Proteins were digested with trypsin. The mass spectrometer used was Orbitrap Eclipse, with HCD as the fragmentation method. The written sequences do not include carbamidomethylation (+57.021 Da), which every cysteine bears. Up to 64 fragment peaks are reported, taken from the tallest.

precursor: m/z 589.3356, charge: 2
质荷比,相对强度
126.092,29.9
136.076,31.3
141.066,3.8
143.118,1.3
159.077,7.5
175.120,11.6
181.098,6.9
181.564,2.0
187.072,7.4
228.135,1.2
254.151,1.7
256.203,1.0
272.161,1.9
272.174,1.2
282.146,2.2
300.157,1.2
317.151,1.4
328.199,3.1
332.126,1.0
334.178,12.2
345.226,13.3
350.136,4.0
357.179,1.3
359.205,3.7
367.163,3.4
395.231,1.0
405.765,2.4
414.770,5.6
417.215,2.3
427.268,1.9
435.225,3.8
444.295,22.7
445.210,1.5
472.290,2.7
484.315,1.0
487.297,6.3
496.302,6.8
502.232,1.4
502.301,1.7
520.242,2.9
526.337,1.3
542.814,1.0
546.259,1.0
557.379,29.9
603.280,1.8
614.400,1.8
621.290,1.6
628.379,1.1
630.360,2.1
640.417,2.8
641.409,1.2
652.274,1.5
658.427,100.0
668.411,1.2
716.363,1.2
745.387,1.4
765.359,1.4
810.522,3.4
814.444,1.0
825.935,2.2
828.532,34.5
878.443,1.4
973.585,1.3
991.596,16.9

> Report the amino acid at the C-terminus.
R (arginine).

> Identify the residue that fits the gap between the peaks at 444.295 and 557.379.
Spacing 113.084 -> leucine or isoleucine (L/I), residue mass 113.084.

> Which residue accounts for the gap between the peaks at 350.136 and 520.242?
That is a gap of 170.106, so it matches lysine (K) with acetylation (residue mass 170.106).

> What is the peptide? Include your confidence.
GEYK[Acetyl]TIVK[Acetyl]R
P(correct): 0.90

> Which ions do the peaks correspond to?
immonium K(ac)-NH3 (126.092) | immonium Y (136.076) | immonium K(ac) (143.118) | a2 (159.077) | y1 (175.120) | b2 (187.072) | internal K[Acetyl]T-H2O (254.151) | internal K[Acetyl]T (272.161) | y2-NH3 (328.199) | b3-H2O (332.126) | internal YK[Acetyl] (334.178) | y2 (345.226) | b3 (350.136) | y6-H2O++ (405.765) | y6++ (414.770) | internal YK[Acetyl]T-H2O (417.215) | y3-NH3 (427.268) | internal YK[Acetyl]T (435.225) | y3 (444.295) | internal K[Acetyl]TIV (484.315) | y7-H2O++ (487.297) | y7++ (496.302) | b4-H2O (502.232) | b4 (520.242) | y4 (557.379) | b5-H2O (603.280) | b5 (621.290) | y5-H2O (640.417) | y5 (658.427) | b6-H2O (716.363) | y6-H2O (810.522) | y6 (828.532) | y7-H2O (973.585) | y7 (991.596)

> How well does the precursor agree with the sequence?
Error +5.4 ppm vs. calculated m/z 589.3324.